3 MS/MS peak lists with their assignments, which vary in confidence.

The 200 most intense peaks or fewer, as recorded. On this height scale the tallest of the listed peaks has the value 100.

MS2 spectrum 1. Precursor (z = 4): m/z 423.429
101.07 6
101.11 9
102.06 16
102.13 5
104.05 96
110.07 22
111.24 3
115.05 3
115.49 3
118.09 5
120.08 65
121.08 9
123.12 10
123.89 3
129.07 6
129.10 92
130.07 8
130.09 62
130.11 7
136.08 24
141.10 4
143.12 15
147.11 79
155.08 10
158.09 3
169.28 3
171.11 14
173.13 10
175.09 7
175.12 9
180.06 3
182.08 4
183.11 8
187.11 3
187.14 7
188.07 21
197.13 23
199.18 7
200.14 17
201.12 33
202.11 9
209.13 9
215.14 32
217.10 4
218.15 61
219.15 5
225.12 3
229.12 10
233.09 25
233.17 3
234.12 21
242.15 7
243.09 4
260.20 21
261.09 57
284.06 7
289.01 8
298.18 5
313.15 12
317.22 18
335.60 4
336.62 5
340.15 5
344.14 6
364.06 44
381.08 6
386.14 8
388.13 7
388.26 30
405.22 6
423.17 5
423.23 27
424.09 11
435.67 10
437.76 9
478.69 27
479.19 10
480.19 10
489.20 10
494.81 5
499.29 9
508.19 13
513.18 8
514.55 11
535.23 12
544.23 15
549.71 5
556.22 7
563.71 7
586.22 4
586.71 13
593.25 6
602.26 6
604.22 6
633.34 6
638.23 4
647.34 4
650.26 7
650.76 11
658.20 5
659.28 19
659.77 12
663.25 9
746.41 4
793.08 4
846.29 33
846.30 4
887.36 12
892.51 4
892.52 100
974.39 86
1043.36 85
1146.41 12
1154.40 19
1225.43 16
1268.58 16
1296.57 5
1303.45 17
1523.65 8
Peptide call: MEIDDLSSNMEAVAK and a calcium ion in place of two protons (+37.947 Da), position not fixed by the fragments - 0.90
Ion assignments: 147.11 = y1, 218.15 = y2, 317.22 = y3, 388.26 = y4, 887.36 = y8, 974.39 = y9, 659.28 = y12++, 261.09 = b2, 489.20 = b4, 604.22 = b5, 1303.45 = b11, 129.10 = y1-H2O, 130.09 = y1-NH3, 200.14 = y2-H2O, 201.12 = y2-NH3, 435.67 = y8-NH3++, 478.69 = y9-H2O++, 479.19 = y9-NH3++, 535.23 = y10-H2O++, 650.26 = y12-H2O++, 650.76 = y12-NH3++, 586.22 = b5-H2O, 233.09 = a2, 242.15 = internal AVA, 344.14 = internal IDD, 101.11 = imm K, 102.06 = imm E, 104.05 = imm M, 130.11 = y1-H2O 13C, 219.15 = y2 13C

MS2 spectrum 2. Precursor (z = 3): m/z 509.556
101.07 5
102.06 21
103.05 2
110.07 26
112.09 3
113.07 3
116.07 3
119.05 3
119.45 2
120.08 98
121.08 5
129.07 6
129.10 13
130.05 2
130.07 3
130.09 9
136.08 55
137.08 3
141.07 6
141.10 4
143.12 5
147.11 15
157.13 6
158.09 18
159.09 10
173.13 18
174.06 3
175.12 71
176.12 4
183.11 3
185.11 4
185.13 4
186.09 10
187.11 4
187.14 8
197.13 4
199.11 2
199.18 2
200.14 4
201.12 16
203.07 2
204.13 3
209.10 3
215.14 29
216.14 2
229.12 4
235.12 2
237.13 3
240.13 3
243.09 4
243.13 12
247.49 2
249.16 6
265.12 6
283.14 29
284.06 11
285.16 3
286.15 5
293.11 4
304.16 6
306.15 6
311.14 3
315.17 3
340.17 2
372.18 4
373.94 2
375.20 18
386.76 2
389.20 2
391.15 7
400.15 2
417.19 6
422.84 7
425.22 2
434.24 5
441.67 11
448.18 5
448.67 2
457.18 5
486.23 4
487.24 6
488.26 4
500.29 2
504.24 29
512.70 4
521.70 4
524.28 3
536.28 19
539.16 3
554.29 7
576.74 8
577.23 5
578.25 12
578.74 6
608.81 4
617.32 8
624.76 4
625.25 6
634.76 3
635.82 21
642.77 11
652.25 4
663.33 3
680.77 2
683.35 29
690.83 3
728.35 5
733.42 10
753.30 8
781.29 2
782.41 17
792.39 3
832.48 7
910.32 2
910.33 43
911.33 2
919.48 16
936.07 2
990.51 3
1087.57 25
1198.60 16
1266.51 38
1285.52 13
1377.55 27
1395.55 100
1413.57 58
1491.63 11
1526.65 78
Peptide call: IEELEEELEAER with a calcium ion in place of two protons (+37.947 Da) (unlocalised) - 0.45; IEELEEEIEAER, carrying a calcium ion in place of two protons (+37.947 Da) at an undetermined site - 0.45
Ion assignments, taking the likeliest candidate: 175.12 = y1, 304.16 = y2, 375.20 = y3, 504.24 = y4, 617.32 = y5, 457.18 = y7++, 521.70 = y8++, 578.25 = y9++, 642.77 = y10++, 1413.57 = y11, 243.13 = b2, 372.18 = b3, 781.29 = b6, 910.33 = b7, 158.09 = y1-NH3, 286.15 = y2-H2O, 486.23 = y4-H2O, 728.35 = y6-H2O, 448.18 = y7-H2O++, 448.67 = y7-NH3++, 512.70 = y8-H2O++, 1266.51 = y10-H2O, 1395.55 = y11-H2O, 215.14 = a2, 753.30 = a6, 1526.65 = prec, 539.16 = internal ELEE[Cation:Ca], 102.06 = imm E, 112.09 = imm R-NH3, 176.12 = y1 13C, 216.14 = a2 13C, 911.33 = b7 13C

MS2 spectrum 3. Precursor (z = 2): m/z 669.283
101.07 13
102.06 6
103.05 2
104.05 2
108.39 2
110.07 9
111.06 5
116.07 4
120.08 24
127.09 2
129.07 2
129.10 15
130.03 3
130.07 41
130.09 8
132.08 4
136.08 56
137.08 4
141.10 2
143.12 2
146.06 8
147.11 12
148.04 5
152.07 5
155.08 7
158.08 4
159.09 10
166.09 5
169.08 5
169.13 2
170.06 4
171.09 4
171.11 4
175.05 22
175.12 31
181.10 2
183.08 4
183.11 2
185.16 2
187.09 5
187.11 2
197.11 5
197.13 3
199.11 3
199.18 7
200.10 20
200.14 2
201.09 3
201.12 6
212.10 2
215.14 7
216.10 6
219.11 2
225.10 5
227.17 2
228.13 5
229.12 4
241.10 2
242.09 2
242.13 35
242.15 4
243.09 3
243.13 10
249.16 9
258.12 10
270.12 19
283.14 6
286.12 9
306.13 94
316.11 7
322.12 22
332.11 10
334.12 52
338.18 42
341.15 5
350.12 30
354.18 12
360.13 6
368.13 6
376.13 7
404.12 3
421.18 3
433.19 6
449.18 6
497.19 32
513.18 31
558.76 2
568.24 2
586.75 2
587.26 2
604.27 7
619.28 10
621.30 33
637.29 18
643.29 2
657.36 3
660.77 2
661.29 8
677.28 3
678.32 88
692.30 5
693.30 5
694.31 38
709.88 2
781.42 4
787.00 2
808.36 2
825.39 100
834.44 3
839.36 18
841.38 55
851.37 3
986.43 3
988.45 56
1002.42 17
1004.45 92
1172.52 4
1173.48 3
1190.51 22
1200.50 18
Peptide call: M[Oxidation]WYFGP[Oxidation]GEYR - 0.35; M[Oxidation]W[Oxidation]YFGPGEYR - 0.10
Ion assignments, taking the likeliest candidate: 175.12 = y1, 338.18 = y2, 637.29 = y5, 694.31 = y6, 841.38 = y7, 1004.45 = y8, 334.12 = b2, 497.19 = b3, 619.28 = y5-H2O, 677.28 = y6-NH3, 986.43 = y8-H2O, 1172.52 = y9-H2O, 587.26 = y9-NH3++, 270.12 = b2-CH4SO, 316.11 = b2-H2O, 433.19 = b3-CH4SO, 306.13 = a2, 660.77 = prec-NH3++, 102.06 = imm E, 104.05 = imm M, 120.08 = imm F, 136.08 = imm Y, 159.09 = imm W, 137.08 = imm Y 13C

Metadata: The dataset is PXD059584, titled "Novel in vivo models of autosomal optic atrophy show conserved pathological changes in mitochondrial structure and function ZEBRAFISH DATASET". The analysed material came from Danio rerio. Protease: trypsin. Data acquired on Q Exactive. The software merged each recognised isotope cluster into one peak at charge 1.